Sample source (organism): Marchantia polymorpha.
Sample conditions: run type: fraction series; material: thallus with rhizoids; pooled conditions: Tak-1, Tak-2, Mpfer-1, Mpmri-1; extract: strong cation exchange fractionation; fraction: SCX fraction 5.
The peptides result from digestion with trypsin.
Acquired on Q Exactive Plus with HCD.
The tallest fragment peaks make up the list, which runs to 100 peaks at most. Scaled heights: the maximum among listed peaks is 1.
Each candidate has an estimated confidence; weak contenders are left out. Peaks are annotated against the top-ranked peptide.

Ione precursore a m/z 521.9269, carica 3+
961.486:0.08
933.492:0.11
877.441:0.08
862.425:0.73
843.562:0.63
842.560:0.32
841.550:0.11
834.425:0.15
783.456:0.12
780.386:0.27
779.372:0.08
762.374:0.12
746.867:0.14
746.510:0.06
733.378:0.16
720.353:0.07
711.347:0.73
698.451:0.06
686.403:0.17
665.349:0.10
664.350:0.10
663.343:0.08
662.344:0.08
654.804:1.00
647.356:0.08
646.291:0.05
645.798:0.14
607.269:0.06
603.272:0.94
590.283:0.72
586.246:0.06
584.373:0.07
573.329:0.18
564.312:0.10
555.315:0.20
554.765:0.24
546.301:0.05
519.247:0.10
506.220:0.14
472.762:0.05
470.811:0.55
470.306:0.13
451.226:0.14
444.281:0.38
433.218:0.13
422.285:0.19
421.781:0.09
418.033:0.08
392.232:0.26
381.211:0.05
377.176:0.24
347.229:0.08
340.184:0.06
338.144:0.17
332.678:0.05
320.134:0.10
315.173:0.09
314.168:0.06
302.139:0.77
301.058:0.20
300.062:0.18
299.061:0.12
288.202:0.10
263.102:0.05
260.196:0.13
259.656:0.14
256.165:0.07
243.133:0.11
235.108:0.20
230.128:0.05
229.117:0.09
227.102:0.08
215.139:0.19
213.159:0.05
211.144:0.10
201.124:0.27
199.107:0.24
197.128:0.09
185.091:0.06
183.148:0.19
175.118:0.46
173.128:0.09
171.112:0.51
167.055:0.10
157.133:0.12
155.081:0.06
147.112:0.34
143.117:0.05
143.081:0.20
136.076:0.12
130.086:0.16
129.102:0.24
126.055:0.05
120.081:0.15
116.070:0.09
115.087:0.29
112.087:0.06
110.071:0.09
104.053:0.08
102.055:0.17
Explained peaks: no ion series assigned
Sequences that fit: unidentified